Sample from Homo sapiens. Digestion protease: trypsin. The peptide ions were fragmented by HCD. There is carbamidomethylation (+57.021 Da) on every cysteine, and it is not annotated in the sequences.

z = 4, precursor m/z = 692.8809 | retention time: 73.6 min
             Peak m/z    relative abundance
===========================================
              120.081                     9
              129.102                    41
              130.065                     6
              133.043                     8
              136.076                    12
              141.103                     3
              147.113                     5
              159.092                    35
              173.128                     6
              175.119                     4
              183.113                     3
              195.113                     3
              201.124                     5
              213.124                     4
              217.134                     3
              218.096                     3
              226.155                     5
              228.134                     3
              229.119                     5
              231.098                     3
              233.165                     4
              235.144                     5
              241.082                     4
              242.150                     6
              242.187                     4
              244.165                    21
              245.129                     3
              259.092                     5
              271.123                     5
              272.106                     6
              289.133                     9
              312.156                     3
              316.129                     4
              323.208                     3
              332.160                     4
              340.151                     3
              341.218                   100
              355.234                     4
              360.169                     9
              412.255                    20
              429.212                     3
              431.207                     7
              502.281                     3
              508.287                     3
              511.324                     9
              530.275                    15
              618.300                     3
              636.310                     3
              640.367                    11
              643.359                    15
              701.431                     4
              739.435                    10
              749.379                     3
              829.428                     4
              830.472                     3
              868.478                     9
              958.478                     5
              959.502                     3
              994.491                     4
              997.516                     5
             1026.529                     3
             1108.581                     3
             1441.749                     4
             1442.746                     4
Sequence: CKAAVLWELKKPFSIEEVEVAPPK [firm, 99%]
Mods: only the fixed ones
Formula: C129H206N30O35S
Monoisotopic mass: 2767.4983 Da
Mass error: -1.4 ppm
Peak annotations: 147.113 is y1; 244.165 is y2; 341.218 is y3; 412.255 is y4; 511.324 is y5; 640.367 is y6; 739.435 is y7; 868.478 is y8; 997.516 is y9; 1441.749 is y13; 289.133 is b2; 360.169 is b3; 431.207 is b4; 530.275 is b5; 643.359 is b6; 958.478 is b8; 129.102 is y1-H2O; 226.155 is y2-H2O; 323.208 is y3-H2O; 271.123 is b2-H2O; 272.106 is b2-NH3; 133.043 is a1; 502.281 is a5; 173.128 is internal SI-CO; 183.113 is internal SI-H2O; 195.113 is internal PP; 201.124 is internal SI; 217.134 is internal PF-CO; 229.119 is internal EV; 231.098 is internal EE-CO; 241.082 is internal EE-H2O; 242.150 is internal AAV; 242.187 is internal LK; 245.129 is internal PF; 259.092 is internal EE; 316.129 is internal WE; 332.160 is internal PFS; 355.234 is internal AAVL; 429.212 is internal LWE; 120.081 is F immonium; 159.092 is W immonium; 1442.746 is y13 M+1